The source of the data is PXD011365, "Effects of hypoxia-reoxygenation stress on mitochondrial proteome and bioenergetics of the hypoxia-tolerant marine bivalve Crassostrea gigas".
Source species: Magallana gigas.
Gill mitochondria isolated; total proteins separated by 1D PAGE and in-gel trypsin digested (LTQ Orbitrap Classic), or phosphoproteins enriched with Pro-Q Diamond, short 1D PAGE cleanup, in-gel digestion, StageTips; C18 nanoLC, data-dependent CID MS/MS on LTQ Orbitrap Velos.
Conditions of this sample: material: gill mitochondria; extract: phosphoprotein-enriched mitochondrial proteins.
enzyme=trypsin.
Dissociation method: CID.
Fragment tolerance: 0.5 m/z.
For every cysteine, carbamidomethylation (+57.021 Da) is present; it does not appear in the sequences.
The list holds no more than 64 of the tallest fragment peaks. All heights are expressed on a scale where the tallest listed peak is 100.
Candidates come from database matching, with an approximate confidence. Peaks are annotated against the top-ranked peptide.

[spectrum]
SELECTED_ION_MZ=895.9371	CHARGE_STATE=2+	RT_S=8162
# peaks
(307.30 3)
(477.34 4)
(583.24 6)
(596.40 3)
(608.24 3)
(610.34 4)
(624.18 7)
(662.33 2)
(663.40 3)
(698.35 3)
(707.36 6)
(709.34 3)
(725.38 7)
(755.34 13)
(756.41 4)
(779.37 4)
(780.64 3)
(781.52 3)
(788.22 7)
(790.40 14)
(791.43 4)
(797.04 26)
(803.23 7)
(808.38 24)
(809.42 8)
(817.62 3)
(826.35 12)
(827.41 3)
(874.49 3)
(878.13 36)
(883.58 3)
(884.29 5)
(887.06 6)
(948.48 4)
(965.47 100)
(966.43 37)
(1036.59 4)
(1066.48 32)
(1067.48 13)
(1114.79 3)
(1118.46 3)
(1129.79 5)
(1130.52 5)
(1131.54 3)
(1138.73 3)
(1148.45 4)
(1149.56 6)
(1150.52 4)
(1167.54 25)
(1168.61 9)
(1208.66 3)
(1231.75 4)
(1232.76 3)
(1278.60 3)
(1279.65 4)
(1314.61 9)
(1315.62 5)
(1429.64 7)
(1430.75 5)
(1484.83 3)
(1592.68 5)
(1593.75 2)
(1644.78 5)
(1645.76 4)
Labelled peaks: 583.24 y4, 698.35 y5, 755.34 y6, 965.47 y8, 1066.48 y9, 1167.54 y10, 1314.61 y11, 1429.64 y12, 1592.68 y13, 797.04 y13²⁺, 477.34 b4, 624.18 b5, 725.38 b6, 826.35 b7, 1036.59 b9, 1208.66 b11, 1484.83 b13, 1644.78 b14, 948.48 y8-NH3, 1149.56 y10-H2O, 707.36 b6-H2O, 808.38 b7-H2O, 596.40 a5, 887.06 precursor-H2O²⁺, 756.41 y6 isotope, 809.42 b7-H2O isotope, 827.41 b7 isotope, 966.43 y8 isotope, 1067.48 y9 isotope, 1168.61 y10 isotope, 1315.62 y11 isotope, 1430.75 y12 isotope, 1593.75 y13 isotope, 1645.76 b14 isotope
Best hit: VVYDFTTPLGDYLCK 0.99
Formula: C83H123N17O25S; Error: -0.0 ppm; Observed mass: 1789.860 Da; Order not fixed by the main ion series: P8-L9, Y12-L13